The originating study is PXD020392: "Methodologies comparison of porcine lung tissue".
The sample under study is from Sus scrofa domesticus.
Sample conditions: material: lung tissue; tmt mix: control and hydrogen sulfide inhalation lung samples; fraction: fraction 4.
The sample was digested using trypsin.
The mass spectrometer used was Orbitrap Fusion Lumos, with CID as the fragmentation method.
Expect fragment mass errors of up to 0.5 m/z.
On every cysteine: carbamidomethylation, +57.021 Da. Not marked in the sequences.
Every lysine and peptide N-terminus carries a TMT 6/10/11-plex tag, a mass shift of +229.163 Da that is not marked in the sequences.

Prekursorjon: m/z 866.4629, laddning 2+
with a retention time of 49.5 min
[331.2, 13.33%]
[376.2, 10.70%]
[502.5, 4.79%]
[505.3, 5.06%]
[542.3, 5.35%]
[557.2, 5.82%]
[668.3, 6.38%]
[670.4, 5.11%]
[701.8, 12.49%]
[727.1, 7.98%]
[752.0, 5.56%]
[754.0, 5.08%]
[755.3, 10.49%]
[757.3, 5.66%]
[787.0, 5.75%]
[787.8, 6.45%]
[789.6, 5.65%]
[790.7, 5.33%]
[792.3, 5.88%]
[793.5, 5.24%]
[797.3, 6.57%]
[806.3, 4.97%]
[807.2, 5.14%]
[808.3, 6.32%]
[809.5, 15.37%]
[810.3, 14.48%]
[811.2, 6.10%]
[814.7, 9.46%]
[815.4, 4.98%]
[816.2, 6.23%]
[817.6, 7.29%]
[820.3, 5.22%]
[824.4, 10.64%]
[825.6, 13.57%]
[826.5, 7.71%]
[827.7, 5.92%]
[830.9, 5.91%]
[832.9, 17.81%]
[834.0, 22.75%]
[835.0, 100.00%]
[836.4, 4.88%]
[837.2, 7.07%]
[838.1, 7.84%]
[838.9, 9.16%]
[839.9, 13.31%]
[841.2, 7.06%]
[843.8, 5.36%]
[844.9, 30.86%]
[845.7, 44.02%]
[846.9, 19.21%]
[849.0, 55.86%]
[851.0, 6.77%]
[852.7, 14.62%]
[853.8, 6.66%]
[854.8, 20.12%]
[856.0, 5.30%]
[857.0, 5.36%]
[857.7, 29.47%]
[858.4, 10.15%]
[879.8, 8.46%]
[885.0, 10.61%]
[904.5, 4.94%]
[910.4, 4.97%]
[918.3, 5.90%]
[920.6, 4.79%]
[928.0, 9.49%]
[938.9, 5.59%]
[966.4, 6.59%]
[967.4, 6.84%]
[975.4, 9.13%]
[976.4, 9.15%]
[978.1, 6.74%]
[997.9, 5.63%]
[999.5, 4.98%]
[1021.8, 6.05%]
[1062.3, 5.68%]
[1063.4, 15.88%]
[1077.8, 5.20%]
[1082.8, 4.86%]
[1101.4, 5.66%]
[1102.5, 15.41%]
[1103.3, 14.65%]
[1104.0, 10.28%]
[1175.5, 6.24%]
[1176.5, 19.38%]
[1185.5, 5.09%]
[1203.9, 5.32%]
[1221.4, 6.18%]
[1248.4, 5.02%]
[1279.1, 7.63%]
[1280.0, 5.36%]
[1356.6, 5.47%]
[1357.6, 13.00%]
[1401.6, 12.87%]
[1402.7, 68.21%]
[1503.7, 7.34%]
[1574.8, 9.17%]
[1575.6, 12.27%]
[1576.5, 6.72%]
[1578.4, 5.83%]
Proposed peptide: TPELSGYSYEK (0.90)
Modifications: only the fixed ones; Calculated monoisotopic mass: 1730.9133 Da; Error: -1.2 ppm; Explained intensity: 13%; Bond coverage: 9 of 10; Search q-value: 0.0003
Peak identities:
ion	m/z
b1+	331.2
y1+	376.2
y2+	505.3
b3+	557.2
y3+	668.3
b4+	670.4
y10++	701.8
y4+	755.3
b5+	757.3
p-H2O++	857.7
y5+	918.3
y6+	975.4
y8+	1175.5
b10+	1356.6
y10+	1401.6